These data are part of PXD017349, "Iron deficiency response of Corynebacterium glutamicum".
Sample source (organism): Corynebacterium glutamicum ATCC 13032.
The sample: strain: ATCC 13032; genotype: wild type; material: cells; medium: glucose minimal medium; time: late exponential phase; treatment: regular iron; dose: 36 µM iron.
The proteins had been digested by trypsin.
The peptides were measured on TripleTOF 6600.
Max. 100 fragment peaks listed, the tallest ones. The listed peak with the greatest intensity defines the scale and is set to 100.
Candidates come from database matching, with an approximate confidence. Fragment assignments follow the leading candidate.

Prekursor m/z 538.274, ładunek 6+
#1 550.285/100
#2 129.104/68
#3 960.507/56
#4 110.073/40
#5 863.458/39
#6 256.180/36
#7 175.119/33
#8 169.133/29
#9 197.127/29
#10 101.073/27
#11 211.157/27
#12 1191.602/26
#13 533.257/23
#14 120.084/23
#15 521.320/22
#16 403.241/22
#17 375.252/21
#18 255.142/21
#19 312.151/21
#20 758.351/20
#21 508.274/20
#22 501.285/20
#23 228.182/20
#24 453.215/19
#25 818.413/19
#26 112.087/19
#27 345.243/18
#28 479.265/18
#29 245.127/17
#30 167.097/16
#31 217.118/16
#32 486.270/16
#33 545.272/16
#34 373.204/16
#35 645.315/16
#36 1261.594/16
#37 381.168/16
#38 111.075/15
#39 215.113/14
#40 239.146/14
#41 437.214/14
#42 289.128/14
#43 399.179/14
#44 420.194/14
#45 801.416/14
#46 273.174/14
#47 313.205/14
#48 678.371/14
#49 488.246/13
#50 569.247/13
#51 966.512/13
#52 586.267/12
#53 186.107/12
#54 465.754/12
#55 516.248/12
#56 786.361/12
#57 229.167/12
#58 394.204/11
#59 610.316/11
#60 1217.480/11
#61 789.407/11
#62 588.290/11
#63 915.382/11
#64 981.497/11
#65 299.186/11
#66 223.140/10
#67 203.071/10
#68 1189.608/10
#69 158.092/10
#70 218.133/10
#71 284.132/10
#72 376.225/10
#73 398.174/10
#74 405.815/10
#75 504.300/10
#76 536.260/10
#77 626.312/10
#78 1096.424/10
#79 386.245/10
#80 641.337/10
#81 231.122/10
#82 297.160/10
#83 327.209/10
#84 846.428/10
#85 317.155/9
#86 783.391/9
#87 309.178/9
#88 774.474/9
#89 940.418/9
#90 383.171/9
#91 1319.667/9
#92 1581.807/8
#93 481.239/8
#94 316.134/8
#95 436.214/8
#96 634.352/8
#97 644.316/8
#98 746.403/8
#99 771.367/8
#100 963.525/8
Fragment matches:
175.119	y1 +R
550.285	y4 +PFM
678.371	y5 +K
863.458	y7 +GQ
960.507	y8 +P
1261.594	y23^2+
256.180	b2 +RV
403.241	b3 +F
504.300	b4 +T
818.413	b7 +QAD
545.272	b9^2+ +RD
645.315	b11^2+ +EA
158.092	y1-NH3
289.128	y2-NH3
533.257	y4-NH3
789.407	y6-NH3
846.428	y7-NH3
239.146	b2-NH3
536.260	b9-H2O^2+
771.367	b14-H2O^2+
228.182	a2
375.252	a3
501.285	internal-QKPF
110.073	imm H
112.087	imm R-NH3
Leading candidate: RVFTQADRDEAQAAGHPVDSLPGQKPFMR - very likely, 90%
Mods: none
Intensity explained: 36%
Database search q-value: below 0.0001
Protein match: methylmalonyl-CoA mutase (Cgl1529, Q8NQA9)
Organism: Corynebacterium glutamicum
Measured neutral mass: 3223.600 Da
Stretches of unproven order: R1-V2, Q5-A6, R8-D9, E10-A11, Q12-L21, G23-Q24, P26-M28